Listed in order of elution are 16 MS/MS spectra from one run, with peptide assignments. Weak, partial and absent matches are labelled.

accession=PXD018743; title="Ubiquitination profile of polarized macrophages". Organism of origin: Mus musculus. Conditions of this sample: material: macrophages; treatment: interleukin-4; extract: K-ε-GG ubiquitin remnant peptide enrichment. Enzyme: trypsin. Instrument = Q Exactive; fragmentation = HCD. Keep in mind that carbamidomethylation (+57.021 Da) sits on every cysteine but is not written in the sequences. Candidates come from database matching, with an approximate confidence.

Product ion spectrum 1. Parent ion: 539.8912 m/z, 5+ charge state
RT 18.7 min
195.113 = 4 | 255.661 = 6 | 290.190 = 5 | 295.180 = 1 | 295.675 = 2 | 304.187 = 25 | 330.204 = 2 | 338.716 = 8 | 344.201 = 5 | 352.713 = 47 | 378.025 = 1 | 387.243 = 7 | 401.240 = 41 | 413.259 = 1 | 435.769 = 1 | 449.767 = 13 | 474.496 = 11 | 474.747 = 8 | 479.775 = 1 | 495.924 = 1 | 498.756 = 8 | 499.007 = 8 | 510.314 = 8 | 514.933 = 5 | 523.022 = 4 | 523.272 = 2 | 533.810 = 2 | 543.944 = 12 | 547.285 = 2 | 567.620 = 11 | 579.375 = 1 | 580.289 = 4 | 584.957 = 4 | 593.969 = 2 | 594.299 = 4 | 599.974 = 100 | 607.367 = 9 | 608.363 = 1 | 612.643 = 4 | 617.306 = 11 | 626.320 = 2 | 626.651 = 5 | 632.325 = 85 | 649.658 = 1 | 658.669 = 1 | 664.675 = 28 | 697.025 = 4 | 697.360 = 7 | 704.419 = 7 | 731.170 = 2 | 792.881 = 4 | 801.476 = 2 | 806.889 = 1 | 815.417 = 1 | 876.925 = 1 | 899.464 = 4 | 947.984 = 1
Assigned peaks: none made
Plausible peptides: none found
Observed mass: 2694.420 Da

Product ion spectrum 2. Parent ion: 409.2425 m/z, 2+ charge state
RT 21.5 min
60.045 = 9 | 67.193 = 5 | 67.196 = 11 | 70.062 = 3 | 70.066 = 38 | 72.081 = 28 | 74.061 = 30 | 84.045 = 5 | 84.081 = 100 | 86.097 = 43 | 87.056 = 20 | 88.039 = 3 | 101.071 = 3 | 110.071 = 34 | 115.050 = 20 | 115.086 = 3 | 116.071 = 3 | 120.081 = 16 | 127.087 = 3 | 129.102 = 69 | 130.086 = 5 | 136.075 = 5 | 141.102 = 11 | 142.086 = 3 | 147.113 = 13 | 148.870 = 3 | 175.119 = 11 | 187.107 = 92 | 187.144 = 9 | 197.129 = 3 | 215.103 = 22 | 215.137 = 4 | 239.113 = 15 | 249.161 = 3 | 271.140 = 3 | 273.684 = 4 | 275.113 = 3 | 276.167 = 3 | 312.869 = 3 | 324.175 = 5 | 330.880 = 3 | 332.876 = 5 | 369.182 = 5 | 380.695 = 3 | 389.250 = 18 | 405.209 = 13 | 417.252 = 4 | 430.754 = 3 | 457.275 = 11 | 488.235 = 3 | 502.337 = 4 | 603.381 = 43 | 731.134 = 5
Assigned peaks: 72.081 is imm V | 74.061 is imm T | 86.097 is imm L/I | 88.039 is imm D | 175.119 is y1 | 187.107 is a2 | 215.103 is b2 | 389.250 is y3 | 502.337 is y4 | 603.381 is y5
Plausible peptides:
- VDTLTLR (unlikely, 30%)
- anything else (likely, 70%)
Observed mass: 816.470 Da

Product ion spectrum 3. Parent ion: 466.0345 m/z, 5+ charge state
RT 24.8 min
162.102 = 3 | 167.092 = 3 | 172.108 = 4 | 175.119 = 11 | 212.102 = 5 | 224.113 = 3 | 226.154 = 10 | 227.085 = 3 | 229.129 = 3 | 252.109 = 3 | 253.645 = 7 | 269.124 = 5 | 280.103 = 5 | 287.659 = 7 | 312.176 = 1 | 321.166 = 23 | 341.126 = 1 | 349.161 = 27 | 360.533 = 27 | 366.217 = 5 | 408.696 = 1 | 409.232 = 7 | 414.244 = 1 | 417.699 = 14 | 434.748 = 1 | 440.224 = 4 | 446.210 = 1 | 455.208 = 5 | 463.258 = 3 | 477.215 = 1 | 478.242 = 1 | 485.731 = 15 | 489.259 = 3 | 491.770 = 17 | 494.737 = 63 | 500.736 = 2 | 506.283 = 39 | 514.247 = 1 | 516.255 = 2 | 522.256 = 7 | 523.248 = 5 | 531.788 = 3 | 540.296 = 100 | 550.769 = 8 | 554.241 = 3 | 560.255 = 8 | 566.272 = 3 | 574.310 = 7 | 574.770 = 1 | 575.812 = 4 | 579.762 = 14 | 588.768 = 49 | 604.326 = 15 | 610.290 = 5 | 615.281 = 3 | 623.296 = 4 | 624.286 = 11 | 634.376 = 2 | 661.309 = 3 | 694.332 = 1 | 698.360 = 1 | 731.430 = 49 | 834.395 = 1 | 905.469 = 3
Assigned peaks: none made
Plausible peptides: unidentified
Observed mass: 2325.136 Da

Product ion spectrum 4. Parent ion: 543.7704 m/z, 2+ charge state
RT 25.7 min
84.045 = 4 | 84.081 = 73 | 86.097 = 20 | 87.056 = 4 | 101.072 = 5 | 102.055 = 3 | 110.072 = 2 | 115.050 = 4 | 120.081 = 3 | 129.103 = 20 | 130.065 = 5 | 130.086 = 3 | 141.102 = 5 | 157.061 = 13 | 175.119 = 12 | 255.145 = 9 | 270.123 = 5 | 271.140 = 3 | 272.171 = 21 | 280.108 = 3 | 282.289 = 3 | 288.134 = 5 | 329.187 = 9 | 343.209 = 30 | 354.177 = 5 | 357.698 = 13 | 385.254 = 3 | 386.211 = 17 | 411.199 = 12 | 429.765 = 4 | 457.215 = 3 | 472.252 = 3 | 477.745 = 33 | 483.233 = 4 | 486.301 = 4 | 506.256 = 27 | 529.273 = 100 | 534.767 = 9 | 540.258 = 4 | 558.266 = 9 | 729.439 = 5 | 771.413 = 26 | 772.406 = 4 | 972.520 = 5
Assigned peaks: 84.045 is imm E-H2O | 102.055 is a1 | 175.119 is y1 | 255.145 is y2-NH3 | 272.171 is y2 | 288.134 is a2 | 343.209 is y3 | 386.211 is y6 2+ | 472.252 is y4 | 529.273 is y5 | 534.767 is parent-H2O 2+ | 540.258 is b3-H2O | 558.266 is b3 | 771.413 is y6
Plausible peptides:
- EWK[+114.0429]GEAPR (confident, 98%)
Observed mass: 1085.526 Da
Order taken from the database: E1-W2

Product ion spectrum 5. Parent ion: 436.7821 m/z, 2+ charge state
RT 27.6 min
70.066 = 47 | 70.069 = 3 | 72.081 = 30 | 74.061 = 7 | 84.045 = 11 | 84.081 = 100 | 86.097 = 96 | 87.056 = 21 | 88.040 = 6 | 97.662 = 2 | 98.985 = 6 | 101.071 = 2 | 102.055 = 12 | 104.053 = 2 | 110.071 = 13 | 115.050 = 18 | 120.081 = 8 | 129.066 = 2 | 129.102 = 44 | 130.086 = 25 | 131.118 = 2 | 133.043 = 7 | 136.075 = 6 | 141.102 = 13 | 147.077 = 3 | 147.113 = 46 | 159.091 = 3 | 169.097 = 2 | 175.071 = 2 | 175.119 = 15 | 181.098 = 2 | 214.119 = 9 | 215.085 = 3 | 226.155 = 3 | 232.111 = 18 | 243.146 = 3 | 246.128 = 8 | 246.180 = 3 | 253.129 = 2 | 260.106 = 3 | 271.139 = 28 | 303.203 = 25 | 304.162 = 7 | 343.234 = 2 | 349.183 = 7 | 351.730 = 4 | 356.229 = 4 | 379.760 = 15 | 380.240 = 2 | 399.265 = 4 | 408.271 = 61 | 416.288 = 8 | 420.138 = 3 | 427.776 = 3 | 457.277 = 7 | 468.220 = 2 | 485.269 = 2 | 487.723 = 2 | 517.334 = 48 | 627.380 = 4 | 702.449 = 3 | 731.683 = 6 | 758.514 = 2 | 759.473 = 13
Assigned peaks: 72.081 is imm V | 74.061 is imm T | 84.081 is imm K-NH3 | 86.097 is imm L/I | 129.102 is y1-H2O | 130.086 is y1-NH3 | 147.113 is y1 | 246.180 is y2 | 303.203 is y3 | 356.229 is b2 | 380.240 is y6 2+ | 416.288 is y4 | 427.776 is parent-H2O 2+ | 457.277 is b3 | 517.334 is y5 | 627.380 is b5 | 759.473 is y6
Plausible peptides:
- LK[+114.0429]TIGVK (probable, 95%)
Observed mass: 871.550 Da
Order taken from the database: none

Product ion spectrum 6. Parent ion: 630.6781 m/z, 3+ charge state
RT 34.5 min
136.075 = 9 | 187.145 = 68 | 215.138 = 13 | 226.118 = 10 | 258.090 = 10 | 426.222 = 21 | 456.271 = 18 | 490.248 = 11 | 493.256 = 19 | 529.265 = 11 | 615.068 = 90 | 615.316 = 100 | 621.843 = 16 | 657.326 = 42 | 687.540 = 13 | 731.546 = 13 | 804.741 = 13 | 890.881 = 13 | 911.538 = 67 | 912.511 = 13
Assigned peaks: 426.222 is b6 2+ | 456.271 is y9 2+ | 490.248 is b7 2+ | 657.326 is b4 | 911.538 is y9
Plausible peptides:
- RK[+114.0429]EEPPQPQLANGALK (possible, 60%)
- anything else (possible, 40%)
Observed mass: 1889.012 Da

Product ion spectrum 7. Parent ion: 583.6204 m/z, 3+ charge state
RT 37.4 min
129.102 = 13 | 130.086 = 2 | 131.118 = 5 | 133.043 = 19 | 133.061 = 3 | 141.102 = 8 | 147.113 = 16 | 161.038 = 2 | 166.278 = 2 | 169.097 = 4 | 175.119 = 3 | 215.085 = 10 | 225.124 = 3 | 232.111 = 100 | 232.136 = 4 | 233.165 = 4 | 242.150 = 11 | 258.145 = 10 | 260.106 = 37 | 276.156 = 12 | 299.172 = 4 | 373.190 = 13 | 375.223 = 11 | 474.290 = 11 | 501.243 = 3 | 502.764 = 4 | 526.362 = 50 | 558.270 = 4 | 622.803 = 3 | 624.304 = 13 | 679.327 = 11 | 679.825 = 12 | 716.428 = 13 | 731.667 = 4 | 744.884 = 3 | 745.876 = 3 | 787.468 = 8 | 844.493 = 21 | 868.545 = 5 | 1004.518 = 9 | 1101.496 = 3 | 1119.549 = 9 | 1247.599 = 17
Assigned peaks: none made
Plausible peptides: no reliable match
Observed mass: 1747.839 Da

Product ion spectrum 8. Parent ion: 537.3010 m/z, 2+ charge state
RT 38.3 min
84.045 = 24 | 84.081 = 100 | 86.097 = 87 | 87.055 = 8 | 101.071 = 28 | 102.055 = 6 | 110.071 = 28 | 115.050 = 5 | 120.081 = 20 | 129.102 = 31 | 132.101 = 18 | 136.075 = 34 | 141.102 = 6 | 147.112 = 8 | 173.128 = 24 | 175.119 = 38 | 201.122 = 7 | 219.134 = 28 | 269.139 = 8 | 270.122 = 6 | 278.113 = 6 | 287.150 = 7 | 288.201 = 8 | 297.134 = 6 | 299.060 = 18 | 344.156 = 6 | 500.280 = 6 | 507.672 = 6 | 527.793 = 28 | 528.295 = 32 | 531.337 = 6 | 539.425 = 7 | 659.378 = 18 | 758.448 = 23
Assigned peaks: 84.045 is imm E-H2O | 86.097 is imm L/I | 102.055 is imm E | 173.128 is a2 | 175.119 is y1 | 201.122 is b2 | 528.295 is b5 | 659.378 is y4 | 758.448 is y5
Plausible peptides:
- SIDVIEK[+114.0429]R (likely, 80%)
- anything else (unlikely, 20%)
Observed mass: 1072.587 Da

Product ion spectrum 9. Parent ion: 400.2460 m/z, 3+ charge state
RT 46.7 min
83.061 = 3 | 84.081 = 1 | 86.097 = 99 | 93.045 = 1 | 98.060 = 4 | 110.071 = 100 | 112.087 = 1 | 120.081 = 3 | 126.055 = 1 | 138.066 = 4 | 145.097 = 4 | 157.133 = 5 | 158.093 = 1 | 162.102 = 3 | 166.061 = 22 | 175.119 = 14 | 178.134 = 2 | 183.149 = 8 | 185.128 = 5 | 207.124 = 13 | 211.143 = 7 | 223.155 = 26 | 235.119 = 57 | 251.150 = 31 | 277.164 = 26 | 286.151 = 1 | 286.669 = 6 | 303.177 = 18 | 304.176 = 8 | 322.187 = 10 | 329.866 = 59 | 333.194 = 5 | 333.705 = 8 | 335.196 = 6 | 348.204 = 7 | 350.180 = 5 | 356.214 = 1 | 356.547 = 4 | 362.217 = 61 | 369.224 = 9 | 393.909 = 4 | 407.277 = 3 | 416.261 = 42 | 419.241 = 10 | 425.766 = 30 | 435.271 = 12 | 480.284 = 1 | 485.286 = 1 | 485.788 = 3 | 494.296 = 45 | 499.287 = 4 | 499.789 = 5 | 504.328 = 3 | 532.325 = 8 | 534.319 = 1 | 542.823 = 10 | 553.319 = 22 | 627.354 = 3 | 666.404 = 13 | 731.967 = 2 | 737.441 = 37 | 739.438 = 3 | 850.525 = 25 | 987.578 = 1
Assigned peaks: none made
Plausible peptides: unassigned
Observed mass: 1197.716 Da

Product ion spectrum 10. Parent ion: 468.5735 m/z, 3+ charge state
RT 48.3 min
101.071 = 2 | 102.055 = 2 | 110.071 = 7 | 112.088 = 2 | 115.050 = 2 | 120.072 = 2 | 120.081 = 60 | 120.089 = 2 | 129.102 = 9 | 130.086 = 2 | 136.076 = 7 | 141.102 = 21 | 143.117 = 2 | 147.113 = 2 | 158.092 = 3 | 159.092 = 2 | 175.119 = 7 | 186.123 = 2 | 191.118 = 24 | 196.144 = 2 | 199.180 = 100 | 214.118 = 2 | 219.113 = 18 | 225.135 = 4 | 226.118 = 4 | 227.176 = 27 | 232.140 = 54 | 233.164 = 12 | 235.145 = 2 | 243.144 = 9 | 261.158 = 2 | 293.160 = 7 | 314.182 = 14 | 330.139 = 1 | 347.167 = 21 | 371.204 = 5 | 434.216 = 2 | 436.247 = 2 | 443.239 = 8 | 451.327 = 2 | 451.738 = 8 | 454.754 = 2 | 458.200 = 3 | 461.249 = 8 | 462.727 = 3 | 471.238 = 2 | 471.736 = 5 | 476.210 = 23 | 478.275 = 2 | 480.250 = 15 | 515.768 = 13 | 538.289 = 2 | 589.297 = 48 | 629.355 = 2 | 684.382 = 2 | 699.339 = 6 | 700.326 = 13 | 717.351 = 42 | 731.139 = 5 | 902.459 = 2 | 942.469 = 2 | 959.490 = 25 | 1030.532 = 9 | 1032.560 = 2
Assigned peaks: none made
Plausible peptides: no peptide assigned
Observed mass: 1402.699 Da

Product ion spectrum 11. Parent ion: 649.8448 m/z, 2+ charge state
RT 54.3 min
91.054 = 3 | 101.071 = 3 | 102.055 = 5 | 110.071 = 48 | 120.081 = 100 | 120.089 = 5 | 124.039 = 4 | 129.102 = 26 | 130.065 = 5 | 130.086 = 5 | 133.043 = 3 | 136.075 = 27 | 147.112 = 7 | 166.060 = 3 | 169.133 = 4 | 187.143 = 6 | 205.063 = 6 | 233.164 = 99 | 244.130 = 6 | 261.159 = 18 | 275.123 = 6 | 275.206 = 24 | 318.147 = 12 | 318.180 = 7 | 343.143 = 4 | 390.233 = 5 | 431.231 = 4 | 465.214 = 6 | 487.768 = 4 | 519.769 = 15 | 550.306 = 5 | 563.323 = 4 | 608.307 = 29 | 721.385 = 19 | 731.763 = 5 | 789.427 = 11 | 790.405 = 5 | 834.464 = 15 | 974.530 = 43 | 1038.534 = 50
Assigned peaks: none made
Plausible peptides: unknown
Observed mass: 1297.675 Da

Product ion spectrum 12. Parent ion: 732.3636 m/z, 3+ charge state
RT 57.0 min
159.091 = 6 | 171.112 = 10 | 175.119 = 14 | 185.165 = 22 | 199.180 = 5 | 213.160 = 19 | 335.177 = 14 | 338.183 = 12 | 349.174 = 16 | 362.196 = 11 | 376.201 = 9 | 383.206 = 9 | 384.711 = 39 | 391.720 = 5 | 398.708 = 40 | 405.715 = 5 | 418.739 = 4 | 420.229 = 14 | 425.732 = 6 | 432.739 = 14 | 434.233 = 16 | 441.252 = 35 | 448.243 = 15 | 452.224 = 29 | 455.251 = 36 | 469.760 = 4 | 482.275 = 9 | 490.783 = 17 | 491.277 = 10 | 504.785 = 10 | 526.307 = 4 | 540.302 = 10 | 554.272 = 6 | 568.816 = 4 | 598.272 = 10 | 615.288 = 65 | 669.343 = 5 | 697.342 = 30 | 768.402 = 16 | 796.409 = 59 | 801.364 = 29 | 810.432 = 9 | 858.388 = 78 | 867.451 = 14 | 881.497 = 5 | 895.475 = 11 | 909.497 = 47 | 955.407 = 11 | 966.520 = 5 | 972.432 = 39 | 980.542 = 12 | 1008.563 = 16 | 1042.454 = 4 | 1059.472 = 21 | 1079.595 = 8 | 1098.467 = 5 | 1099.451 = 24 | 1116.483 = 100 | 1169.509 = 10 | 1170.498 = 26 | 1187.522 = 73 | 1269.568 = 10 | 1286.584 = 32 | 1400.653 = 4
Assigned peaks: none made
Plausible peptides: not identified
Observed mass: 2194.069 Da

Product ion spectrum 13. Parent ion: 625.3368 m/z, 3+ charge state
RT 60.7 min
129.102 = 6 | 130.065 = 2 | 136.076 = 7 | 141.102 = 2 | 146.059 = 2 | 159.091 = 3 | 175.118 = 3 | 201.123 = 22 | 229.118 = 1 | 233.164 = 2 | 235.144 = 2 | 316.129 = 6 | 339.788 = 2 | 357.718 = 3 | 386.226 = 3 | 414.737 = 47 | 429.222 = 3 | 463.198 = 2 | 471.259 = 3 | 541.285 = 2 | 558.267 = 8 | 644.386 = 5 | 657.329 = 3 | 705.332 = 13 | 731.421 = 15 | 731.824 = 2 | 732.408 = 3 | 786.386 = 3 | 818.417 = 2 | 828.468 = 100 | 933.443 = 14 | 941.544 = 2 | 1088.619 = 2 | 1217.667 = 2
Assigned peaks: 136.076 is imm Y | 159.091 is imm W | 175.118 is y1 | 201.123 is int. VT | 414.737 is y7 2+ | 731.421 is y6 | 828.468 is y7 | 933.443 is b8 | 941.544 is y8
Plausible peptides:
- IQPYVMSNLPVTLWGR (likely, 80%)
- anything else (unlikely, 20%)
Observed mass: 1872.989 Da

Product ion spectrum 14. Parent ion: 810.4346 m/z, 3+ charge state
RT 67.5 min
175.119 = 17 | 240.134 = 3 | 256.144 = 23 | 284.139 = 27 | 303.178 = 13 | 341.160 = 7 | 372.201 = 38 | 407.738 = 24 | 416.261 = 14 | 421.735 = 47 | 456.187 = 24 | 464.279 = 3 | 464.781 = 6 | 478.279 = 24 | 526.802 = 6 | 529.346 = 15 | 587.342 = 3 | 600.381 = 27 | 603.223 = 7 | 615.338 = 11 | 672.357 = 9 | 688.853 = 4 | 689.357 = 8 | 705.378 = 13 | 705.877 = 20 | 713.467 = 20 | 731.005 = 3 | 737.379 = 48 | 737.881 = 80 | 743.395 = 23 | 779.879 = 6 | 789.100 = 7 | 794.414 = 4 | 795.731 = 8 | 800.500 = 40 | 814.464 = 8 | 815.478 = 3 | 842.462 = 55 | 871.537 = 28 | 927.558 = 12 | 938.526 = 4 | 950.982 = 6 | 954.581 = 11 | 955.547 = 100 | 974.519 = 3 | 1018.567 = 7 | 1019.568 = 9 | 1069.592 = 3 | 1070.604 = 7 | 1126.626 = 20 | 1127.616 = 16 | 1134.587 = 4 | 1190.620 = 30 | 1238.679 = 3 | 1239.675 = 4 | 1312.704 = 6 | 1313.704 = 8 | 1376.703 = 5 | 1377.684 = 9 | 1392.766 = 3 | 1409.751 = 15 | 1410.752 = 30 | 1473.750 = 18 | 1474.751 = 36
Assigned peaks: none made
Plausible peptides: no peptide assigned
Observed mass: 2428.282 Da

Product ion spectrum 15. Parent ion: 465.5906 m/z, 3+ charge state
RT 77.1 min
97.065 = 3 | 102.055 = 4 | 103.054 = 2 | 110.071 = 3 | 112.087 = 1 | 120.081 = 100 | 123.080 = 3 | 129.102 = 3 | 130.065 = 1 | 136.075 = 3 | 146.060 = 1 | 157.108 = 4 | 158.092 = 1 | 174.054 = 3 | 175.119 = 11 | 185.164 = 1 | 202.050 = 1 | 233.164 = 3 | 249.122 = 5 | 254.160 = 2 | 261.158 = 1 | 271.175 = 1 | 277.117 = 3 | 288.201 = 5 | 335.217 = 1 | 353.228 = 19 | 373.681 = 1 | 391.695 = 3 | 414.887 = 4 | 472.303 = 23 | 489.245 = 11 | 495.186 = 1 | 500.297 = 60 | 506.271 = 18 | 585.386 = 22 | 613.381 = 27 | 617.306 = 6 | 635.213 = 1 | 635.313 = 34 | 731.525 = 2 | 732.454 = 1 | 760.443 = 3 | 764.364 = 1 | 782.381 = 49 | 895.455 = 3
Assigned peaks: none made
Plausible peptides: no confident match
Observed mass: 1393.750 Da

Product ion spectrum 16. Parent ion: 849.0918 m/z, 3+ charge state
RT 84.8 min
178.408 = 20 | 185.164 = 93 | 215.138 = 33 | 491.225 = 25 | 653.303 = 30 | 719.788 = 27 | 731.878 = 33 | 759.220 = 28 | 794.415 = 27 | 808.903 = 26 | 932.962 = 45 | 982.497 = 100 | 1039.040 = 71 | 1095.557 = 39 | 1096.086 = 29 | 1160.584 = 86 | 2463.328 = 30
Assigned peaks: none made
Plausible peptides: none found
Observed mass: 2544.254 Da